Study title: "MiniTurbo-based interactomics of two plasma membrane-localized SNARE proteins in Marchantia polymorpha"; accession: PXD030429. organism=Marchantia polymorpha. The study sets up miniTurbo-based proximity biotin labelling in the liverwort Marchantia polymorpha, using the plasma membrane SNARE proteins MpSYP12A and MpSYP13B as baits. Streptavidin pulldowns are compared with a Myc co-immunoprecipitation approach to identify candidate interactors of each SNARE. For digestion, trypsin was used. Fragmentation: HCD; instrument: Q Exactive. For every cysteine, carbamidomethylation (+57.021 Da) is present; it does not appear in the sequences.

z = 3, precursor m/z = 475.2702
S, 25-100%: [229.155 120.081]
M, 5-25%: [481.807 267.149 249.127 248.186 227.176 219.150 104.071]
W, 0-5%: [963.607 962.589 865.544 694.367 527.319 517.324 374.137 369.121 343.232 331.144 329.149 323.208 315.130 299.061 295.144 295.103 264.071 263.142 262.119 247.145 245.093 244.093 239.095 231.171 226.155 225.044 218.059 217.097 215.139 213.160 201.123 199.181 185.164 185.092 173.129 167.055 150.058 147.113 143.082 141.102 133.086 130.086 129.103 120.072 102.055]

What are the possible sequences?
FNEAPPKLPSPVK (confidence 99%)

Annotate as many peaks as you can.
immonium E 102.06 | immonium F 120.08 | y1-H2O 129.10 | y1-NH3 130.09 | y1 147.11 | internal-PS 185.09 | internal-PK 226.16 | y2-NH3 229.16 | internal-NE 244.09 | b2-NH3 245.09 | b2 262.12 | internal-NEA 315.13 | internal-PPK 323.21 | y3 343.23 | b3-NH3 374.14 | y9²⁺ 481.81 | y10²⁺ 517.32 | y5 527.32 | y8 865.54

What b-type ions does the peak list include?
b2.

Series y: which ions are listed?
y1, y3, y5, y8, y9 and y10.

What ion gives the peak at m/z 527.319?
m/z 527.319 is labelled y5, which refers to the last 5 residues (PSPVK), charge 1+.